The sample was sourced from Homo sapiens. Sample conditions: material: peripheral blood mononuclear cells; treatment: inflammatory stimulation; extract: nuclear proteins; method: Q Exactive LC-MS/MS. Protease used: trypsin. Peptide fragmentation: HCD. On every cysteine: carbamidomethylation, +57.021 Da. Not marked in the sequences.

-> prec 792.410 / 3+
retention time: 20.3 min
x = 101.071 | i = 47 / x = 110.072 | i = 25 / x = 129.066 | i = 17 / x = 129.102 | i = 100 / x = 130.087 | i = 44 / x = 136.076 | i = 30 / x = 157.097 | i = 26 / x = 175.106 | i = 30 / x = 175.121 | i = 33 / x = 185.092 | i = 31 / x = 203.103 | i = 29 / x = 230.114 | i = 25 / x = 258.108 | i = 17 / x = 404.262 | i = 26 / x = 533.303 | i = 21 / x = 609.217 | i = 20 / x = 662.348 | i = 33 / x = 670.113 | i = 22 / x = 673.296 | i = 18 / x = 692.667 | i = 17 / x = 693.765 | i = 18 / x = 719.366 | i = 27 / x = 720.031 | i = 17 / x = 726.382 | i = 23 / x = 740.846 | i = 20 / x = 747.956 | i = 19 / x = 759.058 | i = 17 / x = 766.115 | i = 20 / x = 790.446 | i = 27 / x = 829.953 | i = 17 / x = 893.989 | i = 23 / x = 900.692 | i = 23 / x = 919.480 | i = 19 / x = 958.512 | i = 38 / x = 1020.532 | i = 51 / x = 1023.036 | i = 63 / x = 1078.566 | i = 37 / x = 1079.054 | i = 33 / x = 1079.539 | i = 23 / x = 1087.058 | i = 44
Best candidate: TTQEEQLRQQITEKEEKTR
P(correct): 99%
Explained intensity: 52%
Bond coverage: 12 of 18
Protein match: Nucleoprotein TPR (TPR, P12270)
Residues: 1536-1554
Protein's organism: Homo sapiens
Residues the ladder does not order: L7-I11, K17-T18
What each peak is:
x = 101.071 | i = 47 | ann = immonium Q / x = 110.072 | i = 25 | ann = unassigned / x = 129.066 | i = 17 | ann = unassigned / x = 129.102 | i = 100 | ann = unassigned / x = 130.087 | i = 44 | ann = unassigned / x = 136.076 | i = 30 | ann = unassigned / x = 157.097 | i = 26 | ann = unassigned / x = 175.106 | i = 30 | ann = a(2) / x = 175.121 | i = 33 | ann = y(1) / x = 185.092 | i = 31 | ann = b(2)-18 / x = 203.103 | i = 29 | ann = b(2) / x = 230.114 | i = 25 | ann = internal TQ / x = 258.108 | i = 17 | ann = internal QE / x = 404.262 | i = 26 | ann = y(3) / x = 533.303 | i = 21 | ann = y(4) / x = 609.217 | i = 20 | ann = unassigned / x = 662.348 | i = 33 | ann = y(5) / x = 670.113 | i = 22 | ann = unassigned / x = 673.296 | i = 18 | ann = unassigned / x = 692.667 | i = 17 | ann = unassigned / x = 693.765 | i = 18 | ann = unassigned / x = 719.366 | i = 27 | ann = unassigned / x = 720.031 | i = 17 | ann = unassigned / x = 726.382 | i = 23 | ann = unassigned / x = 740.846 | i = 20 | ann = unassigned / x = 747.956 | i = 19 | ann = unassigned / x = 759.058 | i = 17 | ann = unassigned / x = 766.115 | i = 20 | ann = unassigned / x = 790.446 | i = 27 | ann = y(6) / x = 829.953 | i = 17 | ann = y(13)^2+ / x = 893.989 | i = 23 | ann = y(14)^2+ / x = 900.692 | i = 23 | ann = unassigned / x = 919.480 | i = 19 | ann = y(7) / x = 958.512 | i = 38 | ann = y(15)^2+ / x = 1020.532 | i = 51 | ann = y(8) / x = 1023.036 | i = 63 | ann = y(16)^2+ / x = 1078.566 | i = 37 | ann = y(17)-17^2+ / x = 1079.054 | i = 33 | ann = unassigned / x = 1079.539 | i = 23 | ann = unassigned / x = 1087.058 | i = 44 | ann = y(17)^2+